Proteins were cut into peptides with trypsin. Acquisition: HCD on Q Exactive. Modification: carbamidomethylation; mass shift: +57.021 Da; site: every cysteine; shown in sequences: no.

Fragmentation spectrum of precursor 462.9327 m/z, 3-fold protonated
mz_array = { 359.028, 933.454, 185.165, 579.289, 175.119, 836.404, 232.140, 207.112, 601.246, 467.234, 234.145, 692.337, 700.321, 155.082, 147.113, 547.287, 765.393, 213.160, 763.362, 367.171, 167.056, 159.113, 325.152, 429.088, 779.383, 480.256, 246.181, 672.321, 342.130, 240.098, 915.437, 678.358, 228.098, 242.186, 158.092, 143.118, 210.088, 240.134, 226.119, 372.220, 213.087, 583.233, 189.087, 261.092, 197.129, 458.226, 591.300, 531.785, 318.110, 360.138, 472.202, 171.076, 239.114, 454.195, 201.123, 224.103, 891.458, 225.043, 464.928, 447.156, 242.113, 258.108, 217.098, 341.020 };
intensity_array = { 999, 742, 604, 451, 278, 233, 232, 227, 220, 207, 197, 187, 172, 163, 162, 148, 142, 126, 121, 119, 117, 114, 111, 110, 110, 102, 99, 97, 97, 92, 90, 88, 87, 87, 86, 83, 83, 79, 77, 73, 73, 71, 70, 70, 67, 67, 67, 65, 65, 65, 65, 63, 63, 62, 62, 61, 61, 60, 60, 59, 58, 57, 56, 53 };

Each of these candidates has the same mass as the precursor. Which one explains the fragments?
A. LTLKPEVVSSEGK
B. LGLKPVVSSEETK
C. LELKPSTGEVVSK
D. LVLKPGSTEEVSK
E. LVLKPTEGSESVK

Option: D; peptide: LVLKPGSTEEVSK. Matched ions (b and y): 1 for A, 2 for B, 2 for C, 9 for D and 6 for E.

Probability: 0.99
Matched peaks: {"y1": 147.113, "a2": 185.165, "b2": 213.160, "int PGS-H2O": 224.103, "y2": 234.145, "int PGS": 242.113, "int TEE-H2O": 342.130, "int TEE": 360.138, "y9-H2O^2": 458.226, "y9^2": 467.234, "int PGSTE": 472.202, "y5": 591.300, "int PGSTEE": 601.246, "y6": 692.337, "y7": 779.383, "y8": 836.404, "y9-H2O": 915.437, "y9": 933.454}